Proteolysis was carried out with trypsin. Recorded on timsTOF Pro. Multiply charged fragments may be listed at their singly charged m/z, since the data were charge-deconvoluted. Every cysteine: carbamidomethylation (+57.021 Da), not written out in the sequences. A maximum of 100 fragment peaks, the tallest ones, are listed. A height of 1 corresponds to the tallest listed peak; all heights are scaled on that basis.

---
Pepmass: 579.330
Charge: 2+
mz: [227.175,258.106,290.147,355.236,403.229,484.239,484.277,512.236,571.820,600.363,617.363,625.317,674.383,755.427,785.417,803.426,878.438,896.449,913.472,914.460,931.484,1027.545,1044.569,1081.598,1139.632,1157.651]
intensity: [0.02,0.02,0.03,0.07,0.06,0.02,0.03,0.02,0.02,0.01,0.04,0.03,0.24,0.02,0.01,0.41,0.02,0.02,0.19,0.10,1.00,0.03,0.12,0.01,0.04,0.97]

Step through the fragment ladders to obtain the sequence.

In neutral form, the 2+ precursor at m/z 579.330 has a mass of 1156.645 Da.

Series: y; read from: C-terminus; start: water plus a proton (19.018):
y2 290.147: +271.129 = possibly D + R (order not shown)
y3 403.229: +113.082 = L/I
y ion 617.363: +214.134 = possibly L/I + T (order not shown)
y ion 674.383: +57.020 = G
y ion 803.426: +129.043 = E
y ion 931.484: +128.058 = Q
y ion 1044.569: +113.085 = L/I
Gap from the last y ion to MH+: 113.08 = L/I

b series, N-terminal end first, starting from the mass of a proton (1.007):
b2 227.175: +226.168 = a gap consistent with L/I + L/I
b3 355.236: +128.061 = Q
b4 484.277: +129.041 = E
b ion 755.427: +271.150 = a stretch of undetermined residues
Between the last b ion and the whole peptide (MH+ - H2O): 384.22 = a stretch of undetermined residues

These steps get as far as LLQEG<214.134>L<271.129>, leaving the gaps open. Each L may be isoleucine.

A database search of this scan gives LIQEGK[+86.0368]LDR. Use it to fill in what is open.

Gap 214.134 -> K[+86.0368] (214.132)
Gap 271.129 -> DR (271.128)
Calculated mass 1156.645 Da; observed 1156.645 Da.

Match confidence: fairly high, 90%
Interpreted peaks: 931.484: y7 | 1157.651: parent | 803.426: y6 | 674.383: y5 | 913.472: y7-H2O | 1044.569: y8 | 914.460: y7-NH3 | 355.236: b3 | 403.229: y3 | 617.363: y4 | 290.147: y2 | 484.277: b4 | 1027.545: y8-NH3 | 755.427: b6 | 258.106: internal-QE | 227.175: b2 | 785.417: y6-H2O